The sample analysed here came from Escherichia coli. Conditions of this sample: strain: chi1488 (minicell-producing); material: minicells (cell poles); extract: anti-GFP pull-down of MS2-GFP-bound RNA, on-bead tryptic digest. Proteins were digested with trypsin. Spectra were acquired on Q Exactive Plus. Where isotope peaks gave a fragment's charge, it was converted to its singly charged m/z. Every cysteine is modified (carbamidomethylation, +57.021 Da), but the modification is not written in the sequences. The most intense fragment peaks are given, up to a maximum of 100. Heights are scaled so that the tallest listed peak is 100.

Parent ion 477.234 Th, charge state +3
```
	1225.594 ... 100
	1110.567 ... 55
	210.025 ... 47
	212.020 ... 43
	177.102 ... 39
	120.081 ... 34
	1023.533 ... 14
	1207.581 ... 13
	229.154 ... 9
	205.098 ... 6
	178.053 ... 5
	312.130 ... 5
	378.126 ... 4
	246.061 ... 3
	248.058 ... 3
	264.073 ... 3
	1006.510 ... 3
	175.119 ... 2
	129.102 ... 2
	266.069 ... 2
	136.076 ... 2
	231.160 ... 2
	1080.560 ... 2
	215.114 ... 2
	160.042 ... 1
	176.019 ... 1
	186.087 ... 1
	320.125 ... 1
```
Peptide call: GFDSPREFYVGR
Conf.: 90%
Competing matches: nothing close
PTMs: none; Chemical formula: C65H92N18O19; Monoisotopic mass: 1428.6786 Da; Intensity explained: 67%; Bond coverage: 4 of 11; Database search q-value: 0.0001
Matched peaks: 120.081: F immonium; 136.076: Y immonium; 175.119: y1+; 177.102: a2+; 205.098: b2+; 215.114: y2-NH3+; 320.125: b3+; 1006.510: y8-NH3+; 1023.533: y8+; 1110.567: y9+; 1207.581: y10-H2O+; 1225.594: y10+